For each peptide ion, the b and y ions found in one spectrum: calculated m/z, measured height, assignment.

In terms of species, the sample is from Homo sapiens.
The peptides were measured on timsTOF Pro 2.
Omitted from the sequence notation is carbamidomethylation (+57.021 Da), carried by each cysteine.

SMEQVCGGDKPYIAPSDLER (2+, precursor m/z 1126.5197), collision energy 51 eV
(476.181 | 100) (b4)
(532.273 | 96) (y4)
(716.357 | 42) (y6)
(787.394 | 32) (y7)
(900.479 | 15) (y8)
(964.350 | 41) (b9)
(1536.682 | 37) (b14)
(1677.790 | 20) (y15)

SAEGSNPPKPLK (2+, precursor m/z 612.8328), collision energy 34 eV
(288.119 | 26) (b3)
(345.140 | 15) (b4)
(357.250 | 67) (y3)
(485.345 | 21) (y4)
(546.215 | 32) (b6)
(582.397 | 16) (y5)
(679.450 | 100) (y6)
(793.493 | 24) (y7)
(868.416 | 17) (b9)
(880.525 | 5) (y8)
(937.547 | 36) (y9)
(1066.589 | 13) (y10)

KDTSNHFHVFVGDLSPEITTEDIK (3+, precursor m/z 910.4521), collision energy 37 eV
(484.223 | 48) (b8++)
(533.757 | 59) (b9++)
(607.291 | 83) (b10++)
(656.825 | 98) (b11++)
(706.362 | 59) (y6)
(742.849 | 94) (b13++)
(799.392 | 100) (b14++)
(832.425 | 76) (y15++)
(842.908 | 96) (b15++)
(950.489 | 71) (y17++)
(955.955 | 81) (b17++)
(967.438 | 56) (b8)
(1045.541 | 6) (y9)
(1066.506 | 34) (b9)
(1132.573 | 36) (y10)
(1312.643 | 71) (b11)

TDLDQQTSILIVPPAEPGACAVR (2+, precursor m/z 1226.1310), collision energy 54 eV
(730.366 | 69) (y7)
(802.358 | 100) (b7)
(889.390 | 59) (b8)
(930.446 | 51) (y9)
(1027.499 | 58) (y10)
(1115.558 | 55) (b10)
(1124.552 | 86) (y11)
(1223.620 | 23) (y12)
(1228.642 | 17) (b11)
(1327.710 | 70) (b12)
(1336.704 | 32) (y13)

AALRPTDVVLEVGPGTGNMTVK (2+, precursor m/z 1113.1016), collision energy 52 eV
(592.312 | 45) (y5)
(610.367 | 40) (b6)
(649.334 | 32) (y6)
(725.394 | 81) (b7)
(824.462 | 42) (b8)
(904.456 | 96) (y9)
(923.531 | 84) (b9)
(961.477 | 100) (y10)
(1036.615 | 14) (b10)
(1060.546 | 37) (y11)
(1165.658 | 67) (b11)
(1264.726 | 42) (b12)
(1321.747 | 76) (b13)
(1475.822 | 17) (b15)

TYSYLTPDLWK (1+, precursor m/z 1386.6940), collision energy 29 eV
(446.276 | 81) (y3)
(628.298 | 73) (b5)
(658.356 | 100) (y5)
(759.404 | 52) (y6)
(1054.509 | 34) (b9)

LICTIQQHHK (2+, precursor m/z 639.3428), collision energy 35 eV
(284.172 | 42) (y2)
(387.206 | 48) (b3)
(421.231 | 100) (y3)
(488.254 | 65) (b4)
(549.289 | 28) (y4)
(601.338 | 28) (b5)
(677.348 | 27) (y5)
(729.396 | 57) (b6)
(790.432 | 25) (y6)
(857.455 | 50) (b7)
(891.480 | 42) (y7)
(1051.510 | 87) (y8)

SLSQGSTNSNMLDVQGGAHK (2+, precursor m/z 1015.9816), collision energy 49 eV
(288.155 | 81) (b3)
(469.252 | 59) (y5)
(473.235 | 80) (b5)
(597.310 | 81) (y6)
(696.379 | 24) (y7)
(811.406 | 57) (y8)
(862.390 | 53) (b9)
(924.490 | 48) (y9)
(1055.530 | 100) (y10)
(1107.474 | 31) (b11)
(1169.573 | 67) (y11)
(1471.696 | 44) (y14)

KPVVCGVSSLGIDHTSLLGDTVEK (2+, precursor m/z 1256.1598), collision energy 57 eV
(375.224 | 98) (y3)
(424.292 | 29) (b4)
(584.323 | 100) (b5)
(648.320 | 43) (y6)
(740.412 | 70) (b7)
(761.404 | 14) (y7)
(827.444 | 41) (b8)
(874.488 | 37) (y8)
(914.476 | 43) (b9)
(1062.568 | 22) (y10)
(1199.627 | 28) (y11)
(1312.693 | 68) (b13)

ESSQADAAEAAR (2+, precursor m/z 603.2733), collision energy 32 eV
(517.273 | 25) (y5)
(588.310 | 33) (y6)
(703.337 | 100) (y7)
(774.374 | 40) (y8)
(902.433 | 41) (y9)
(989.465 | 53) (y10)

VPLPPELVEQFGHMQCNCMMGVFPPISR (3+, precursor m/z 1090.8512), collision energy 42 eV
(569.341 | 64) (y5)
(716.409 | 43) (y6)
(722.385 | 100) (b13++)
(872.499 | 44) (y8)
(931.950 | 67) (b16++)
(1003.539 | 75) (y9)
(1134.507 | 67) (b19++)
(1134.580 | 53) (y10)
(1263.054 | 77) (y21++)
(1306.704 | 41) (b12)
(1481.171 | 7) (y25++)